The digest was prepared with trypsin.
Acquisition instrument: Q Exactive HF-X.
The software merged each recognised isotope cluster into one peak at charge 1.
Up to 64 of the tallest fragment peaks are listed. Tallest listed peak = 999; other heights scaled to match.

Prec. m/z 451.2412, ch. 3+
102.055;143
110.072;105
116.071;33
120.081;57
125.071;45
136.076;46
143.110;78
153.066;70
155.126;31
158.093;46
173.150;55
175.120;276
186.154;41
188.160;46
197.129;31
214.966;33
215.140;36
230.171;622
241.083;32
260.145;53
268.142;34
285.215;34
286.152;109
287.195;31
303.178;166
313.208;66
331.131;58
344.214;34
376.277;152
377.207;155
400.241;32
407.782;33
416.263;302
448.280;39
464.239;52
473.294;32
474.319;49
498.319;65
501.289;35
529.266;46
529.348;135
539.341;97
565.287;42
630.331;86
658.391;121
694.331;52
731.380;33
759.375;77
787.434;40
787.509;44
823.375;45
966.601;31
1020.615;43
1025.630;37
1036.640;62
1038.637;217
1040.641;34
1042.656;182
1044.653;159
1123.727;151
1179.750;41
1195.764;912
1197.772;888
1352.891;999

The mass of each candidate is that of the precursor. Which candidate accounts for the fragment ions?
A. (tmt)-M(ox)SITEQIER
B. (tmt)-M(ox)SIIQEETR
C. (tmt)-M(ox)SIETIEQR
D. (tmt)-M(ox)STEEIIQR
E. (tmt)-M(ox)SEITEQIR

Candidate D, (tmt)-M(ox)STEEIIQR. The b and y ion matches total 3 for A, 3 for B, 4 for C, 11 for D and 4 for E.

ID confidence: high
Peak labels: 102.055 (immonium E), 158.093 (y1-NH3), 175.120 (y1), 230.171 (intact tag), 286.152 (y2-NH3), 303.178 (y2), 377.207 (b1), 400.241 (b2-CH4SO), 416.263 (y3), 464.239 (b2), 501.289 (b3-CH4SO), 529.348 (y4), 565.287 (b3), 630.331 (b4-CH4SO), 658.391 (y5), 694.331 (b4), 759.375 (b5-CH4SO), 787.434 (y6), 823.375 (b5)